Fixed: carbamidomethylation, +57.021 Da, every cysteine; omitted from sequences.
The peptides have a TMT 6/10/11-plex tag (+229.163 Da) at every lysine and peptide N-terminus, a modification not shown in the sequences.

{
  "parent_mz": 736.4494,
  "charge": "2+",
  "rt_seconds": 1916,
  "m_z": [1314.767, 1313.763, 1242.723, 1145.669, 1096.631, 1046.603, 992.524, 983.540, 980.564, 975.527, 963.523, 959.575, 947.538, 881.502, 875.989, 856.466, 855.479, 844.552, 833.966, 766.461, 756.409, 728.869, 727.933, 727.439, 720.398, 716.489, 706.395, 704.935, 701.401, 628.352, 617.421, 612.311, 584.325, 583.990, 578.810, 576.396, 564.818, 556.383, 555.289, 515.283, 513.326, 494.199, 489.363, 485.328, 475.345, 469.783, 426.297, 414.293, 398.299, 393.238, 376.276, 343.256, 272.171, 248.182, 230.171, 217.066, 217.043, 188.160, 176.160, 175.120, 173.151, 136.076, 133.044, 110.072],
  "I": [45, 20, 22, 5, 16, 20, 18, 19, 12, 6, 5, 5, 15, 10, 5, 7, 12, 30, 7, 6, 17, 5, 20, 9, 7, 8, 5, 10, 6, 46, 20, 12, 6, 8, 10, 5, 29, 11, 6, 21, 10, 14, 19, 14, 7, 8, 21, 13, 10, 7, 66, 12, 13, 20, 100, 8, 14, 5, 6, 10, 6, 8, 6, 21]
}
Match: PVSDQVQIK (secure)
PTMs: only the fixed ones | Molecular formula: C60[13C]8H116N14[15N]2O19 | Calculated monoisotopic mass: 1470.8812 Da | Bonds covered: 8 of 8 | Species: Rattus norvegicus | Observed mass: 1470.884 Da | Residues whose order the peaks leave open: none
Fragment ions:
376.28,y1
489.36,y2
617.42,y3
716.49,y4
844.55,y5
959.58,y6
1046.60,y7
1145.67,y8
426.30,b2
513.33,b3
628.35,b4
756.41,b5
855.48,b6
983.54,b7
1096.63,b8
398.30,a2
485.33,a3
727.44,precursor-H2O++
727.93,precursor-NH3++
230.17,intact tag

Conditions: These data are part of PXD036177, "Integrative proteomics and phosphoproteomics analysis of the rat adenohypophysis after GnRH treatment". Sample organism: Rattus norvegicus. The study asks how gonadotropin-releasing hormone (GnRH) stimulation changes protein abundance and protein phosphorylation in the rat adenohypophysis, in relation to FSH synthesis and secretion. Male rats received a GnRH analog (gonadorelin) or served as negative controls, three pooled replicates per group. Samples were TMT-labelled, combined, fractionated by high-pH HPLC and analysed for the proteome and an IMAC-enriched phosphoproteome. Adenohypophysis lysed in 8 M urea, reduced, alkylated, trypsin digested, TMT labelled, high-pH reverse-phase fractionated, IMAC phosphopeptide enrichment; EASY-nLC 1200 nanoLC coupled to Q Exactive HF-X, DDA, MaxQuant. Sample conditions: material: adenohypophysis; multiplexed conditions: negative control and GnRH (gonadorelin) treated. The digesting enzyme was trypsin. Fragmentation type: HCD.